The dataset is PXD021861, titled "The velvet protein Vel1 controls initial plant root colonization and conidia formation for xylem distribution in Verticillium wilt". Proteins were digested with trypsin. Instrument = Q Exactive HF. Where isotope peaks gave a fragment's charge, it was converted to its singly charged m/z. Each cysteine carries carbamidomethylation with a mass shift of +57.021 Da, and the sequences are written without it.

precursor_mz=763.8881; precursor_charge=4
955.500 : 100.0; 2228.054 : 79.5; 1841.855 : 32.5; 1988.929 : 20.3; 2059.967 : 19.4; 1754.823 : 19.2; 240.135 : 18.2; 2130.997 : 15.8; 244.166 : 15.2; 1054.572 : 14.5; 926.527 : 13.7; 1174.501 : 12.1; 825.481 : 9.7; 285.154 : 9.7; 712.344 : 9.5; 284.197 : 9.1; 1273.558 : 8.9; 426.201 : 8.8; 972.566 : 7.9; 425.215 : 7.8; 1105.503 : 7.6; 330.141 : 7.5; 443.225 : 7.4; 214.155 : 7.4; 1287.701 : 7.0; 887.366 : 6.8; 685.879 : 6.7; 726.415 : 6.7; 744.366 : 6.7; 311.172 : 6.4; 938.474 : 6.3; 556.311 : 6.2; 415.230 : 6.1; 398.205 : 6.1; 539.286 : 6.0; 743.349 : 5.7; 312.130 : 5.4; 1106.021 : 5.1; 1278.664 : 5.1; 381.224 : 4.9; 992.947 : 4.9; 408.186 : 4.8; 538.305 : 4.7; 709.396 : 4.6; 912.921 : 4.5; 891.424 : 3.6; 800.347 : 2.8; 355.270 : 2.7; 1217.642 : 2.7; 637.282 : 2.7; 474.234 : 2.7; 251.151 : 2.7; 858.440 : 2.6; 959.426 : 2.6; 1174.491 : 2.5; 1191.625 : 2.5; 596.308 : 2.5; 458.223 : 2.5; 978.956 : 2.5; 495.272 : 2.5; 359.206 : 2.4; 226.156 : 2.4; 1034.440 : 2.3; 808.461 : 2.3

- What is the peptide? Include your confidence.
  1) SANGLIIGVPAAFSGTCSASHVPSYINHPK 0.99

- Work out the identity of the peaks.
    244.17 y2
  381.22 y3
  495.27 y4
  858.44 y7
  955.50 y8
  1054.57 y9
  1191.63 y10
  596.31 y10²⁺
  1278.66 y11
  1754.82 y16
  1841.86 y17
  1988.93 y18
  2059.97 y19
  2131.00 y20
  2228.05 y21
  743.35 y21³⁺
  330.14 b4
  443.23 b5
  556.31 b6
  726.42 b8
  825.48 b9
  226.16 y2-H2O
  938.47 y8-NH3
  912.92 y17-NH3²⁺
  1106.02 y21-NH3²⁺
  312.13 b4-H2O
  425.22 b5-H2O
  426.20 b5-NH3
  538.31 b6-H2O
  539.29 b6-NH3
  709.40 b8-NH3
  808.46 b9-NH3
  415.23 a5
  240.14 internal PAA
  284.20 internal GLI
  285.15 internal NGL
  474.23 internal PAAFS
  712.34 internal PSYINH